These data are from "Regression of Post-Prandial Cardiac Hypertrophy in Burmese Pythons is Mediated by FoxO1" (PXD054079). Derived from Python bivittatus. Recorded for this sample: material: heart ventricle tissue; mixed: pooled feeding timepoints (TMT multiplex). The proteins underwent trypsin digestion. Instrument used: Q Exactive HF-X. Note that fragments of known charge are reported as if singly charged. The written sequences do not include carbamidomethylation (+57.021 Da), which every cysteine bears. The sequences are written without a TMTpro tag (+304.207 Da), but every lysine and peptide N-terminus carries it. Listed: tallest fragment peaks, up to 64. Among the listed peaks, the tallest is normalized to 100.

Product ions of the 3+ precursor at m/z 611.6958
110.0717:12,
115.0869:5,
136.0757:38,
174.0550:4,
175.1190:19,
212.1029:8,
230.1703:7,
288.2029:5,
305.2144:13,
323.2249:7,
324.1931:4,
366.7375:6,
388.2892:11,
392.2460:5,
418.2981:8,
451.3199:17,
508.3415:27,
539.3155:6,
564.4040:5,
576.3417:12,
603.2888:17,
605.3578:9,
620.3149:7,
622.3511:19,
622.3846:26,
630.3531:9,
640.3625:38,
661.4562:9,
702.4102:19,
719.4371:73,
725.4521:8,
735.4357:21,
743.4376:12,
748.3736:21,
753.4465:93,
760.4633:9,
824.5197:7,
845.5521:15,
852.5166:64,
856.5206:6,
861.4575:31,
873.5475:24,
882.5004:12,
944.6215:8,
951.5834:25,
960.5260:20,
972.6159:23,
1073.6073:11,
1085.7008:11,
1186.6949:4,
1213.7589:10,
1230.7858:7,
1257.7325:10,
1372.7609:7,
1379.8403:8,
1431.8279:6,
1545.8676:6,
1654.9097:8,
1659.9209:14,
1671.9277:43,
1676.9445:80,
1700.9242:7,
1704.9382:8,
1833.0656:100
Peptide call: SFTLVVYPNGK (confident)
Modified residues: only the fixed ones
Elemental formula: C74[13C]14H139N15[15N]4O22
Calculated mass: 1832.0693 Da
Precursor error: -2.0 ppm
From protein: Carnitine O-palmitoyltransferase 1, muscle isoform (CPT1B, A0A9F2REA5)
Location: 456-466
Organism: Python bivittatus
Explained peaks: 451.32 (y1+); 508.34 (y2+); 622.38 (y3+); 719.44 (y4+); 882.50 (y5+); 392.25 (b1+); 539.32 (b2+); 640.36 (b3+); 753.45 (b4+); 852.52 (b5+); 951.58 (b6+); 605.36 (y3-NH3+); 702.41 (y4-NH3+); 622.35 (b3-H2O+); 735.44 (b4-H2O+); 725.45 (a4+); 824.52 (a5+); 1833.07 (precursor+); 212.10 (internal PN); 136.08 (imm(Y)); 305.21 (cleaved tag)